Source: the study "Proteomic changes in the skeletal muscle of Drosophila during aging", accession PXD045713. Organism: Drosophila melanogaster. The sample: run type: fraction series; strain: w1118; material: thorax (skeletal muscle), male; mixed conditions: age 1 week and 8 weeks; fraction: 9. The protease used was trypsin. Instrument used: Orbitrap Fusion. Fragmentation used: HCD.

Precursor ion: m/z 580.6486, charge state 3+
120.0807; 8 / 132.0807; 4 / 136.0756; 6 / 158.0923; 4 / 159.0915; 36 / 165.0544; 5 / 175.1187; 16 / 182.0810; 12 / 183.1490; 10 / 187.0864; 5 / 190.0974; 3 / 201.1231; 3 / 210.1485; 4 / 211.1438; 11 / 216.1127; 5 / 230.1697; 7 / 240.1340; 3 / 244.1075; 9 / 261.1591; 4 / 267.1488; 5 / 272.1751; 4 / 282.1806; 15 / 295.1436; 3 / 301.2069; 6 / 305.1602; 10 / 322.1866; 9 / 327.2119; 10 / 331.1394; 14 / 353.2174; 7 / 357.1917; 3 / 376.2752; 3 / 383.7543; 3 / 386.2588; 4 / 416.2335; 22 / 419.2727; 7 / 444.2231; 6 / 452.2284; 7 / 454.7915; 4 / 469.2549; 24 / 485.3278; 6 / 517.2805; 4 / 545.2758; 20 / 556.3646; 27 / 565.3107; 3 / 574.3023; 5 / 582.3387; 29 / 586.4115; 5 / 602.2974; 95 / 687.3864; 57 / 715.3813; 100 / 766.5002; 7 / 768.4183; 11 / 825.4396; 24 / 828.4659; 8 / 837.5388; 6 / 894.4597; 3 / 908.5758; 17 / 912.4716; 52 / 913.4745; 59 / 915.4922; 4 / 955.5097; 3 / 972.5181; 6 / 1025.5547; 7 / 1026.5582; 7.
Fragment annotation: 175.1187 is y1 +R | 322.1866 is y2 +F | 469.2549 is y3 +F | 582.3387 is y4 +L | 768.4183 is y5 +W | 825.4396 is y6 +G | 912.4716 is y7 +S | 1025.5547 is y8 +I | 301.2069 is b1 +(+229.16)-A | 416.2335 is b2 +D | 545.2758 is b3 +E | 602.2974 is b4 +G | 715.3813 is b5 +L | 828.4659 is b6 +I | 915.4922 is b7 +S | 972.5181 is b8 +G | 158.0923 is y1-NH3 | 305.1602 is y2-NH3 | 452.2284 is y3-NH3 | 565.3107 is y4-NH3 | 894.4597 is y7-H2O | 517.2805 is a3 | 574.3023 is a4 | 687.3864 is a5 | 201.1231 is internal-IS | 216.1127 is internal-GW-CO | 244.1075 is internal-GW | 261.1591 is internal-LF | 267.1488 is internal-FF-CO | 295.1436 is internal-FF | 331.1394 is internal-SGW | 357.1917 is internal-GWL | 444.2231 is internal-ISGW | 120.0807 is imm(F) | 159.0915 is imm(W) | 230.1697 is intact tag | 913.4745 is y7 iso1 | 1026.5582 is y8 iso1
Putative IDs:
1) (+229.16)-ADEGLISGWLFFR	99%
Modified residues: a TMT 6/10/11-plex tag on the N-terminus | Chemical formula: C80[13C]4H123N18[15N]O21 | Matched intensity: 79% | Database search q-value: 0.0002